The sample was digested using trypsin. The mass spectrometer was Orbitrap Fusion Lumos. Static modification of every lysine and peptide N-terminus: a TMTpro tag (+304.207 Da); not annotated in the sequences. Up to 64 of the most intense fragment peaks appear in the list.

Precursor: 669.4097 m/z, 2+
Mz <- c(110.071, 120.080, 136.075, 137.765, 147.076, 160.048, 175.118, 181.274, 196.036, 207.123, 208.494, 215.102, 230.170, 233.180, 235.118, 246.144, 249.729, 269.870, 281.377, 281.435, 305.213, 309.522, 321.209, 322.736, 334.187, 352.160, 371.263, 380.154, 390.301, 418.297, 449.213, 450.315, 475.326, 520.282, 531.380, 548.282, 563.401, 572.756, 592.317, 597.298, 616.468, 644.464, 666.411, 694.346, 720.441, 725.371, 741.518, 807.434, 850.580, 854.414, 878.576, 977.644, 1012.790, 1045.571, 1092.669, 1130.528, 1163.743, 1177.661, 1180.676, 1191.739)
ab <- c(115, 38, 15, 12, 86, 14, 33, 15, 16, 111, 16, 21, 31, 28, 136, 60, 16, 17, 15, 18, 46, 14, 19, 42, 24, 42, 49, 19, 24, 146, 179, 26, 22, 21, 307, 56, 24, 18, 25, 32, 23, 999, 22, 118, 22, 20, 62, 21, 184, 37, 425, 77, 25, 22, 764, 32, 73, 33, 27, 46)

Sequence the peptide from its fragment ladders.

For precursor m/z 669.4097 and charge 2+: neutral mass 1336.805 Da.

Reading the y ions from the C-terminus, with water plus a proton (19.018) as the start:
y1 147.076: +128.058 = Q
y2 246.144: +99.068 = V
y(n) 597.298: +351.154 = an unassigned stretch
y(n) 694.346: +97.048 = P
y(n) 807.434: +113.088 = L/I
Gap from the last y ion to MH+: 530.38 = a gap consistent with L/I + L/I, after taking off the terminal +304.21

Beginning at a proton (1.007), read the b ions from the N-terminus:
b1 418.297: +417.290 = L/I with the terminal +304.21
b2 531.380: +113.083 = L/I
b3 644.464: +113.084 = L/I
b4 741.518: +97.054 = P
b5 878.576: +137.058 = H
b6 977.644: +99.068 = V
b7 1092.669: +115.025 = D
b8 1191.739: +99.070 = V
From the last b ion up to MH+ less water: 128.06 = Q

Match = LILPHVDVQ, mass (calc.) = 1336.804 Da. The ladders do not distinguish L from I.

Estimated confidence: almost certain, 99%
Ions assigned: 147.076 = y1 | 246.144 = y2 | 597.298 = y5 | 694.346 = y6 | 807.434 = y7 | 418.297 = b1 | 531.380 = b2 | 644.464 = b3 | 741.518 = b4 | 878.576 = b5 | 977.644 = b6 | 1092.669 = b7 | 1191.739 = b8 | 390.301 = a1 | 616.468 = a3 | 850.580 = a5 | 1163.743 = a8 | 207.123 = int PH-CO | 215.102 = int VD | 235.118 = int PH | 334.187 = int PHV | 352.160 = int HVD | 449.213 = int PHVD | 548.282 = int PHVDV | 110.071 = imm. H | 305.213 = intact tag